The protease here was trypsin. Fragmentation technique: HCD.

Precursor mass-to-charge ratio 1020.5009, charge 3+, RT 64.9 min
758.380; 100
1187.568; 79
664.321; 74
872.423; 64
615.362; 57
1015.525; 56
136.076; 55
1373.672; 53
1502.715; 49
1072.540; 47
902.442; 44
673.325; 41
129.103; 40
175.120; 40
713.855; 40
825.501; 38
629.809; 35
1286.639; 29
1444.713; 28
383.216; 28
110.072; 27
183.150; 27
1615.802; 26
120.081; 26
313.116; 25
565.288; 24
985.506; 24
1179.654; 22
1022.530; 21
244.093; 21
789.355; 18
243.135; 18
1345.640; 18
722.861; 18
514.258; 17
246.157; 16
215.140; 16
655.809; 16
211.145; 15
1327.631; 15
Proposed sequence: KGHSYSEIINESVIESVDSLNPFMHAR
Confidence: 99%
Formula: C133H207N37O44S | Calculated mass: 3058.4818 Da | Intensity explained: 81% | Bond coverage: 19 of 26 | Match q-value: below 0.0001 | Measured neutral mass: 3058.481 Da
Explained peaks:
175.120 y1
246.157 y2
383.216 y3
514.258 y4
758.380 y6
872.423 y7
985.506 y8
1072.540 y9
1187.568 y10
1286.639 y11
1373.672 y12
1502.715 y13
1615.802 y14
789.355 b7
902.442 b8
1015.525 b9
565.288 b10 2+
629.809 b11 2+
1345.640 b12
673.325 b12 2+
1444.713 b13
722.861 b13 2+
1327.631 b12-H2O
664.321 b12-H2O 2+
713.855 b13-H2O 2+
215.140 int EI-CO
243.135 int EI
244.093 int NE
110.072 Imm-H
120.081 Imm-F
136.076 Imm-Y